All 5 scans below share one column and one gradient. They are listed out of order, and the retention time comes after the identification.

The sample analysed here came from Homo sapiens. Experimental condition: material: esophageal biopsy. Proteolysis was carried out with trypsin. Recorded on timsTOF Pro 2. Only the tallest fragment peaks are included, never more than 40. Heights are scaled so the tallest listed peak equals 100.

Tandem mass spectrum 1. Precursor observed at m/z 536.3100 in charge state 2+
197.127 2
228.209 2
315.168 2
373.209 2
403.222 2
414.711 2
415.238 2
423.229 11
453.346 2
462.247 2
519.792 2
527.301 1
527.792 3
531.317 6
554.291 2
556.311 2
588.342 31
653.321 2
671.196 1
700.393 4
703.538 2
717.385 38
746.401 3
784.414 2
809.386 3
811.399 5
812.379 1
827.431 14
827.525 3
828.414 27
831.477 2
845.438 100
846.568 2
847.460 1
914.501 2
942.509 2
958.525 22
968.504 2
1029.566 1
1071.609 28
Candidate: LIQEGKLDR [0.99]
Fragment annotation: 403.222 y3, 414.711 y7-NH3++, 423.229 y7++, 527.301 precursor-H2O++, 527.792 precursor-NH3++, 531.317 y4, 588.342 y5, 717.385 y6, 827.431 y7-H2O, 828.414 y7-NH3, 845.438 y7, 958.525 y8, 1071.609 precursor
Elution time: 22.8 minutes

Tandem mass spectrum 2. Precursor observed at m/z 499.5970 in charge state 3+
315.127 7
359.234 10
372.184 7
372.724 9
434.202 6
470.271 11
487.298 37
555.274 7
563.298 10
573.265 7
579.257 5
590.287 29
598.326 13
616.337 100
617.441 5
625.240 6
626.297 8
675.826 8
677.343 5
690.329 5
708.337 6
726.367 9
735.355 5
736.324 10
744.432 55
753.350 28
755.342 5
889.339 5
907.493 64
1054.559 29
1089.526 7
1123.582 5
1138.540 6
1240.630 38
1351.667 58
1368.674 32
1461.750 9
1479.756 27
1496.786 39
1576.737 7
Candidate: KQDAFYKEQLAR [0.99]
Fragment annotation: 315.127 QDA internal, 359.234 y3, 372.184 b3, 372.724 y6++, 470.271 y4-NH3, 487.298 y4, 563.298 y9++, 573.265 b5-NH3, 590.287 b5, 598.326 y5-H2O, 616.337 y5, 675.826 y11-H2O++, 736.324 b6-NH3, 744.432 y6, 753.350 b6, 907.493 y7, 1054.559 y8, 1138.540 b9, 1240.630 y10, 1351.667 y11-NH3, 1368.674 y11
Elution time: 30.6 minutes

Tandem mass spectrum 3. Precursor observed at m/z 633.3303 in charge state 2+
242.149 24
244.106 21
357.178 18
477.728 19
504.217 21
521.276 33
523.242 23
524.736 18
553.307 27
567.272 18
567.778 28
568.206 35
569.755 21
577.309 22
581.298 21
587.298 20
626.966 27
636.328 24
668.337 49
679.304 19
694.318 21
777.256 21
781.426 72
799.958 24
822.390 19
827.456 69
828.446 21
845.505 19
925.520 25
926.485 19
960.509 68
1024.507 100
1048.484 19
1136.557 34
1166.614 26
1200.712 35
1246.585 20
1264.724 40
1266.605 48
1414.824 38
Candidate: LQDQIFNLM(ox)K [0.99]
Fragment annotation: 242.149 b2, 357.178 b3, 521.276 y4, 567.778 y9-H2O++, 581.298 b5-NH3, 668.337 y5, 781.426 y6, 960.509 y8-CH4SO, 1024.507 y8
Elution time: 68.8 minutes

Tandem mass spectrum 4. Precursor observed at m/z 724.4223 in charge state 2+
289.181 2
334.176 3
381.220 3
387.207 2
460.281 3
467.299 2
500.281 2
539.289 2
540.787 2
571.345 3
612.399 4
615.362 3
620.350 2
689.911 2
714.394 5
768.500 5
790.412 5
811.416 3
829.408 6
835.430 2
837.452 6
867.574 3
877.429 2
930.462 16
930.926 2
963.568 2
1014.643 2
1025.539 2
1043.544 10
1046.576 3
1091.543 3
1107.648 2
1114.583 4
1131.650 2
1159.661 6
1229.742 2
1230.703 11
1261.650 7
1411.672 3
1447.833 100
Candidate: AFSQFVRPLIAAK [0.99]
Fragment annotation: 612.399 y6, 615.362 y11++, 768.500 y7, 867.574 y8, 1014.643 y9, 1046.576 b9, 1159.661 b10, 1229.742 y11, 1230.703 b11, 1447.833 precursor
Elution time: 80.3 minutes

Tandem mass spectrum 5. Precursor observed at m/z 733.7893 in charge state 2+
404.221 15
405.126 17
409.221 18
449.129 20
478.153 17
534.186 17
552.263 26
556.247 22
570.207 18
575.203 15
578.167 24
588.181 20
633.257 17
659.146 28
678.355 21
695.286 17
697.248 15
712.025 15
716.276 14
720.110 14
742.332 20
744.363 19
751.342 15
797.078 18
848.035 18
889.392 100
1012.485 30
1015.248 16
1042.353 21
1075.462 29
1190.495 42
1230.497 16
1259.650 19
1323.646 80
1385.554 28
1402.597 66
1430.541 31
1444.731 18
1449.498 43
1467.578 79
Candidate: M(ox)EDGEFWM(ox)SFR [0.99]
Fragment annotation: 409.221 y3, 449.129 b4, 556.247 y4, 578.167 b5, 742.332 y5, 889.392 y6, 1075.462 y8, 1190.495 y9
Elution time: 79.1 minutes